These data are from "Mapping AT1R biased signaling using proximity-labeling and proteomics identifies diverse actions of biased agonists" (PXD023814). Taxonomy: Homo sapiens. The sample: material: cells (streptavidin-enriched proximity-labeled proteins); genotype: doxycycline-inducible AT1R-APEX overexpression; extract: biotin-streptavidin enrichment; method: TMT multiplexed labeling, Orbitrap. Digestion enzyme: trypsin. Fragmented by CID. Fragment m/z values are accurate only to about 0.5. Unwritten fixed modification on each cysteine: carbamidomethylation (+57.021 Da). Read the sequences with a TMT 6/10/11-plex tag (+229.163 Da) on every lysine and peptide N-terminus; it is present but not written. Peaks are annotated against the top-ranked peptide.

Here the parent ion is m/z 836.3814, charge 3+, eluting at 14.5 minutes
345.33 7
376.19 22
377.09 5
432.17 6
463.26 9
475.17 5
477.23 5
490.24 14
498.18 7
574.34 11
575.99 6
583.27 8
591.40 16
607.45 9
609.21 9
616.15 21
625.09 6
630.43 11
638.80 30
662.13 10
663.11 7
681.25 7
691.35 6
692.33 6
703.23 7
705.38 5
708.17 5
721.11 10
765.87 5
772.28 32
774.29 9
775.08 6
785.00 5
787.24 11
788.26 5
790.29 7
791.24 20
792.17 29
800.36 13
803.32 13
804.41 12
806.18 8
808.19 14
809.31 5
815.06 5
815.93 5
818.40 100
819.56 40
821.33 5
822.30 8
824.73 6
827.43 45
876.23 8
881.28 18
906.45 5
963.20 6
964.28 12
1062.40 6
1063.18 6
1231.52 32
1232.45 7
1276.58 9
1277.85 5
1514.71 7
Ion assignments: 345.33 y3; 432.17 y4; 876.23 y8; 1231.52 y11; 616.15 y11^2; 1276.58 b9; 638.80 b9^2; 607.45 y11-H2O^2; 1232.45 y11+i
Match: HTYGTMNNQPEEGEEESGLR
Probability: 0.90
Molecular formula: C100[13C]4H160N29[15N]O40S | From protein: Osmosensitive cation channel TMEM63C (TMEM63C, Q9P1W3) | Taxon: Homo sapiens | Stretches of unproven order: H1-Q9, P10-E12, G13-E16, G18-R20